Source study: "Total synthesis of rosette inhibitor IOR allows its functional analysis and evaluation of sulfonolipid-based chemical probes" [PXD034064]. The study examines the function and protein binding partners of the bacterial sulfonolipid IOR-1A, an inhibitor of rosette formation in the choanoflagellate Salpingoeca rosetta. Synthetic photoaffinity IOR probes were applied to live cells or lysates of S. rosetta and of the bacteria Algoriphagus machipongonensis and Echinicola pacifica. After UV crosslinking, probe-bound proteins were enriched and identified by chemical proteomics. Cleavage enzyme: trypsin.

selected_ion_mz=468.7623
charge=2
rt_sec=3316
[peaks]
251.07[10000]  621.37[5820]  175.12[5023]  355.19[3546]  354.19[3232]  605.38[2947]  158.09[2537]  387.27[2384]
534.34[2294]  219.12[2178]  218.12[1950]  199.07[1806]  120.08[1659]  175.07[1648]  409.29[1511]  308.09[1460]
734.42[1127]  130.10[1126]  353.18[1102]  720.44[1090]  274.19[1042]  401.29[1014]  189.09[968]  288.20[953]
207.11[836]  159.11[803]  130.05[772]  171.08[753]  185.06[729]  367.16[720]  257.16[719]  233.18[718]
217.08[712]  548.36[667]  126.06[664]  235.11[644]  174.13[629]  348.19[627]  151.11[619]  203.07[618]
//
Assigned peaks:
175.12  y1
274.19  y2
387.27  y3
534.34  y4
621.37  y5
720.44  y6
217.08  b2
158.09  y1-NH3
257.16  y2-NH3
199.07  b2-H2O
189.09  a2
348.19  internal-SFL
120.08  imm(F)
Top candidate: ESVSFLVR
Posterior probability: 99%
Mods: none; Formula: C42H69N11O13; Monoisotopic mass: 935.5076 Da; Explained intensity: 38%; Cleavages seen: 6 of 7; Stretches of unproven order: E1-S2
Probably co-isolated: DSEGFIIR/2 at m/z 468.74, with b2 203.07, y2 288.20, y3 401.29, y4 548.36, y5 605.38, y6 734.42